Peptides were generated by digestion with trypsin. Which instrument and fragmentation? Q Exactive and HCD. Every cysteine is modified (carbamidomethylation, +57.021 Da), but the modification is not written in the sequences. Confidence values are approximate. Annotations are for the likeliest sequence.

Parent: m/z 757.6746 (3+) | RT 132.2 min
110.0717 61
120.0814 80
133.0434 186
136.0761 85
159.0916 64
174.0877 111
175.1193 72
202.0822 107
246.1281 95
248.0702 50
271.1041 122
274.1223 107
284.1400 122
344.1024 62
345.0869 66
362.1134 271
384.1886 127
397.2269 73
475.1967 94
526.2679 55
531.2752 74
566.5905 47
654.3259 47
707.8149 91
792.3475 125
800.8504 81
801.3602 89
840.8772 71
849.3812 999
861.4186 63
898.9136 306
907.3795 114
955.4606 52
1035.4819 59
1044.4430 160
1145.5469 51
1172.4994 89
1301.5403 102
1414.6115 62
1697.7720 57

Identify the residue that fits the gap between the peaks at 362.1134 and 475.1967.
That is a gap of 113.0833, so it matches leucine or isoleucine (L/I) (residue mass 113.0841).

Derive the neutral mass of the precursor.
It comes to 2270.002 Da, via (m/z − 1.00728) × 3.

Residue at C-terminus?
Arginine [R].

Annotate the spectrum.
110.0717 H immonium
133.0434 C(cam) immonium
159.0916 W immonium
174.0877 a2
175.1193 y1
202.0822 b2
246.1281 int(CI-CO)
248.0702 int(SC)
274.1223 int(CI)
284.1400 int(PW)
344.1024 b3-H2O
345.0869 b3-NH3
362.1134 b3
397.2269 int(PWL)
475.1967 b4
526.2679 int(PWLE)
531.2752 y4
654.3259 int(PWLEQ)
707.8149 y11++
792.3475 y6
800.8504 y12++
840.8772 y13-NH3++
849.3812 y13++
898.9136 y14++
907.3795 y7
955.4606 y15++
1035.4819 y16++
1044.4430 y8
1172.4994 y9
1301.5403 y10
1414.6115 y11
1697.7720 y13

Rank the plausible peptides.
NSCIVPWLEQHDTCPVCR
Confidence in the match: very strong
Runners-up: none

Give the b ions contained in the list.
b2, b3 and b4.

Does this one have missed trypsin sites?
The peptide contains none.

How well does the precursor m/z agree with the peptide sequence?
Expected m/z 757.6750; deviation -0.5 ppm.